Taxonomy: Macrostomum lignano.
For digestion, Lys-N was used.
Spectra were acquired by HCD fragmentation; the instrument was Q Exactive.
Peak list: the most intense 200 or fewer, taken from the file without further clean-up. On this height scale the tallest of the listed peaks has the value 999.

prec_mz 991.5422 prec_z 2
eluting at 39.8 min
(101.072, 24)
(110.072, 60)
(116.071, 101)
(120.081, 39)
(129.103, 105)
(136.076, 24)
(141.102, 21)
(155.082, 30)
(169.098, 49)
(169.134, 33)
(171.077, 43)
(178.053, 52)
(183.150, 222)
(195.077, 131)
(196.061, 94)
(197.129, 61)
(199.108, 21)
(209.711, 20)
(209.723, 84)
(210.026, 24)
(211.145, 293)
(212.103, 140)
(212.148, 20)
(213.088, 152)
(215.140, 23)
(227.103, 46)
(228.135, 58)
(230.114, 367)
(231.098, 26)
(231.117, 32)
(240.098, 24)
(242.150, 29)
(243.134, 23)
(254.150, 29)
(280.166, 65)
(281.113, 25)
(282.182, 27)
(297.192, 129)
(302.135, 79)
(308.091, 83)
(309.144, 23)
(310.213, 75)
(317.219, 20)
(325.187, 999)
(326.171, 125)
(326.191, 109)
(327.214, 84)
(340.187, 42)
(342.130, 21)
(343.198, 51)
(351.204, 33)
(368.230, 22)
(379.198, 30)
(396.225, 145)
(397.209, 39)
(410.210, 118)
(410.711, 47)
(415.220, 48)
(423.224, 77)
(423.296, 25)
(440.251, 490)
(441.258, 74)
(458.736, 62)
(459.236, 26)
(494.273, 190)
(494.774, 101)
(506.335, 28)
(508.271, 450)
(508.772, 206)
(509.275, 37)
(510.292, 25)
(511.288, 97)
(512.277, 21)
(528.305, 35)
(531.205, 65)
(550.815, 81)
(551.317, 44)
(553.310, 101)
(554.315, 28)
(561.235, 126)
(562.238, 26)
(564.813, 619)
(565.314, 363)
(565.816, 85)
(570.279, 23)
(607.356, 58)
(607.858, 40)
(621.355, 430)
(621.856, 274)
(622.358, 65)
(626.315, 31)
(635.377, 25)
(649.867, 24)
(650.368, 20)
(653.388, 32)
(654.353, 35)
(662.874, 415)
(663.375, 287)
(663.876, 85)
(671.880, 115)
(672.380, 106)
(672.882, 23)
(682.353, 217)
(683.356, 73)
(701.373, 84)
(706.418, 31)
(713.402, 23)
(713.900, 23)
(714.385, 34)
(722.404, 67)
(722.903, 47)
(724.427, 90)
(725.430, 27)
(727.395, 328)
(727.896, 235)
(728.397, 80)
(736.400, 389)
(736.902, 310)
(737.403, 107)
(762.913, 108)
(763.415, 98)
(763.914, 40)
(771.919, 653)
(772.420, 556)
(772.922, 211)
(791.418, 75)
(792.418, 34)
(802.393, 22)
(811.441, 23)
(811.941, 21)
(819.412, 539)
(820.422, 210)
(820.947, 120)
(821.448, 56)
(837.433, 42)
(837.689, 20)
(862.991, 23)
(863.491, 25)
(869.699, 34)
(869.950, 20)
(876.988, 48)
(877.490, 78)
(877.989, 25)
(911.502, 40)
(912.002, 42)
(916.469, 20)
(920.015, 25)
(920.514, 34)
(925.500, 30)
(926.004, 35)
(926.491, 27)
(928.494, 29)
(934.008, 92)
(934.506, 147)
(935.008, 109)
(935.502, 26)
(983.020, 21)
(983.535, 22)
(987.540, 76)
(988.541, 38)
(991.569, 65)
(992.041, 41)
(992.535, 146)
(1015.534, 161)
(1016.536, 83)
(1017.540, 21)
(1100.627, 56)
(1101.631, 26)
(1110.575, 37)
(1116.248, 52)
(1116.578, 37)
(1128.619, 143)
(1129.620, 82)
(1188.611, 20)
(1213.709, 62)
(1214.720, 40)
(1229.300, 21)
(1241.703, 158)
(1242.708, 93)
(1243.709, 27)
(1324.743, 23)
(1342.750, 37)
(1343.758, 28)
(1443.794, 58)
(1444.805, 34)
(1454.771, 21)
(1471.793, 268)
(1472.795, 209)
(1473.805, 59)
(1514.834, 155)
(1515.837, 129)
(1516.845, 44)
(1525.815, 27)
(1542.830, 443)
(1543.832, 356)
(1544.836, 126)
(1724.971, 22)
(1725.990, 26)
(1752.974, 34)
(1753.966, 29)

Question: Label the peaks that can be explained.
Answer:
116.071 → y1
230.114 → y2
343.198 → y3
440.251 → y4
511.288 → y5
327.214 → b3
553.310 → b5
682.353 → b6
819.412 → b7
916.469 → b8
1015.534 → b9
508.271 → b9^2
1128.619 → b10
564.813 → b10^2
1241.703 → b11
621.355 → b11^2
1342.750 → b12
671.880 → b12^2
1471.793 → b13
736.400 → b13^2
1542.830 → b14
771.919 → b14^2
1752.974 → b16
876.988 → b16^2
934.008 → b17^2
212.103 → y2-H2O
213.088 → y2-NH3
325.187 → y3-H2O
326.171 → y3-NH3
423.224 → y4-NH3
837.433 → y8-NH3
802.393 → b7-NH3
1324.743 → b12-H2O
662.874 → b12-H2O^2
1454.771 → b13-NH3
727.395 → b13-H2O^2
1525.815 → b14-NH3
762.913 → b14-H2O^2
811.441 → b15-H2O^2
925.500 → b17-NH3^2
791.418 → a7
987.540 → a9
1100.627 → a10
1213.709 → a11
1443.794 → a13
1514.834 → a14
1724.971 → a16
983.020 → precursor-NH3^2
141.102 → internal AP-CO
169.098 → internal AP
169.134 → internal PV-CO
183.150 → internal PL-CO
197.129 → internal PV
199.108 → internal PE-CO
211.145 → internal PL
215.140 → internal LT
227.103 → internal PE
228.135 → internal LN
231.098 → internal TE
282.182 → internal APL
302.135 → internal TEA
310.213 → internal PVL
396.225 → internal APLN
397.209 → internal VAPE
415.220 → internal LTEA
423.296 → internal PVLL
653.388 → internal PVLLTE
110.072 → immonium H
212.148 → internal PL isotope
231.117 → y2 isotope
326.191 → y3-H2O isotope
441.258 → y4 isotope
508.772 → b9^2 isotope
509.275 → b9^2 2nd isotope
554.315 → b5 isotope
565.314 → b10^2 isotope
565.816 → b10^2 2nd isotope
621.856 → b11^2 isotope
622.358 → b11^2 2nd isotope
663.375 → b12-H2O^2 isotope
663.876 → b12-H2O^2 2nd isotope
672.380 → b12^2 isotope
672.882 → b12^2 2nd isotope
683.356 → b6 isotope
727.896 → b13-H2O^2 isotope
728.397 → b13-H2O^2 2nd isotope
736.902 → b13^2 isotope
737.403 → b13^2 2nd isotope
763.415 → b14-H2O^2 isotope
763.914 → b14-H2O^2 2nd isotope
772.420 → b14^2 isotope
772.922 → b14^2 2nd isotope
792.418 → a7 isotope
811.941 → b15-H2O^2 isotope
820.422 → b7 isotope
877.490 → b16^2 isotope
877.989 → b16^2 2nd isotope
926.004 → b17-NH3^2 isotope
934.506 → b17^2 isotope
935.008 → b17^2 2nd isotope
935.502 → b17^2 3rd isotope
988.541 → a9 isotope
1016.536 → b9 isotope
1017.540 → b9 2nd isotope
1101.631 → a10 isotope
1129.620 → b10 isotope
1214.720 → a11 isotope
1242.708 → b11 isotope
1243.709 → b11 2nd isotope
1343.758 → b12 isotope
1444.805 → a13 isotope
1472.795 → b13 isotope
1473.805 → b13 2nd isotope
1515.837 → a14 isotope
1516.845 → a14 2nd isotope
1543.832 → b14 isotope
1544.836 → b14 2nd isotope
1753.966 → b16 isotope

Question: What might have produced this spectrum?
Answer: RVAPEEHPVLLTEAPLNP
Certainty: 99%
Runners-up: nothing close

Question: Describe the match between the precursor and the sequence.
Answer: +3.3 ppm, based on a calculated m/z of 991.5389.